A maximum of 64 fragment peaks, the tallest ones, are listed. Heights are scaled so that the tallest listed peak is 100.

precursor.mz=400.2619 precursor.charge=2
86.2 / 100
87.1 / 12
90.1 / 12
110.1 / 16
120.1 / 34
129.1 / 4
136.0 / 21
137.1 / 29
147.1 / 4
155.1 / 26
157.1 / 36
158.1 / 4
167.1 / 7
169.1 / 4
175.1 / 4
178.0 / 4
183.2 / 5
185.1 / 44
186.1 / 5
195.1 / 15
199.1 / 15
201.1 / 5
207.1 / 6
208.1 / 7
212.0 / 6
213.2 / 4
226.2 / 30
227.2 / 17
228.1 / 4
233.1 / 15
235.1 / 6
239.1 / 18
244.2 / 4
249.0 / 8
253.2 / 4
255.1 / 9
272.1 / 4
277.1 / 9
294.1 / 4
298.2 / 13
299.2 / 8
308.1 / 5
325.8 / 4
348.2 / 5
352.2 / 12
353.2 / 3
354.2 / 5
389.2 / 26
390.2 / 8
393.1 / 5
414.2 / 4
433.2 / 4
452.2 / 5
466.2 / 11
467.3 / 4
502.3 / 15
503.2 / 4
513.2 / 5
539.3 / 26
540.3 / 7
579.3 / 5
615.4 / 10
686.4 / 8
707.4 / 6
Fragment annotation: 185.1 b2 | 157.1 a2 | 226.2 y2 | 137.1 y1-18 | 389.2 y3 | 155.1 y1 | 136.0 imm. Y | 502.3 y4 | 298.2 b3 | 615.4 y5 | 686.4 y6 | 390.2 y3 isotope | 167.1 b2-18 | 503.2 y4 isotope
Candidate sequences:
1. LAILYAK[+8.0142] - near certain, 99%
Mods: a heavy SILAC label on K7; Chemical formula: C33[13C]6H66N6[15N]2O9; Measured neutral mass: 798.509 Da; Stretches of unproven order: none

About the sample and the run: The sample analysed here came from Homo sapiens. MS instrument: Orbitrap Fusion. Low-resolution MS/MS; allow 0.5 m/z on fragment masses.